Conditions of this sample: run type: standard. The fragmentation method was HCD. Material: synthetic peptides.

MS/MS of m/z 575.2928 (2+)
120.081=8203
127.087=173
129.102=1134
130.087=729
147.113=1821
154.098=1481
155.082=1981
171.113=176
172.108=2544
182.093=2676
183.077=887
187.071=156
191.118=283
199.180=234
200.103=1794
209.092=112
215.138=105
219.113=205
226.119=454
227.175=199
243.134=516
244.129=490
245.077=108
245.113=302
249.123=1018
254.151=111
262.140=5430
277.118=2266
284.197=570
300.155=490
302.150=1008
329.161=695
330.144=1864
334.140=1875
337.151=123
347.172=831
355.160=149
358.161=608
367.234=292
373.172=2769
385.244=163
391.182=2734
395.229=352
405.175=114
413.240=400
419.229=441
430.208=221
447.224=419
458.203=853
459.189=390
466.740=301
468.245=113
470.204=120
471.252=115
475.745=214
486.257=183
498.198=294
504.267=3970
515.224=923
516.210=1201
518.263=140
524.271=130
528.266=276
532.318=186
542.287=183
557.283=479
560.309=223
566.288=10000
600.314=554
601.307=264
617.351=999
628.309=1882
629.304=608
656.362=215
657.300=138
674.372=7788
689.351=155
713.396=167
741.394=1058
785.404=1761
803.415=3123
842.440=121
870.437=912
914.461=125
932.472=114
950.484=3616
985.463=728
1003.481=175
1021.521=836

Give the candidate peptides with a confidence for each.
* QAFEGLLEDK, near certain, 99%

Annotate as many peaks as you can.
[(120.081, "F immonium"), (129.102, "y1-H2O"), (130.087, "y1-NH3"), (147.113, "y1"), (171.113, "int. GL"), (172.108, "a2"), (182.093, "b2-H2O"), (183.077, "b2-NH3"), (187.071, "int. EG"), (191.118, "int. AF-CO"), (199.180, "int. LL-CO"), (200.103, "b2"), (215.138, "int. LE-CO"), (219.113, "int. AF"), (227.175, "int. LL"), (243.134, "int. LE"), (244.129, "y2-H2O"), (245.077, "int. ED"), (245.113, "y2-NH3"), (249.123, "int. FE-CO"), (262.140, "y2"), (277.118, "int. FE"), (284.197, "int. GLL"), (300.155, "int. EGL"), (329.161, "b3-H2O"), (330.144, "b3-NH3"), (334.140, "int. FEG"), (347.172, "b3"), (358.161, "int. LED"), (373.172, "y3-H2O"), (391.182, "y3"), (405.175, "int. AFEG"), (413.240, "int. EGLL"), (447.224, "int. FEGL"), (458.203, "b4-H2O"), (459.189, "b4-NH3"), (466.740, "y8-H2O++"), (475.745, "y8++"), (486.257, "y4-H2O"), (504.267, "y4"), (515.224, "b5-H2O"), (516.210, "b5-NH3"), (566.288, "parent-H2O++"), (617.351, "y5"), (628.309, "b6-H2O"), (656.362, "y6-H2O"), (674.372, "y6"), (741.394, "b7-H2O"), (785.404, "y7-H2O"), (803.415, "y7"), (870.437, "b8-H2O"), (932.472, "y8-H2O"), (950.484, "y8"), (985.463, "b9-H2O"), (1003.481, "b9"), (1021.521, "y9")]

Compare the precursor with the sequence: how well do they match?
With a calculated m/z of 575.2930, the error comes to -0.3 ppm.

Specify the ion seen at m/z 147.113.
The peak at m/z 147.113 is assigned to y1, which represents the last residue (K), charge 1+.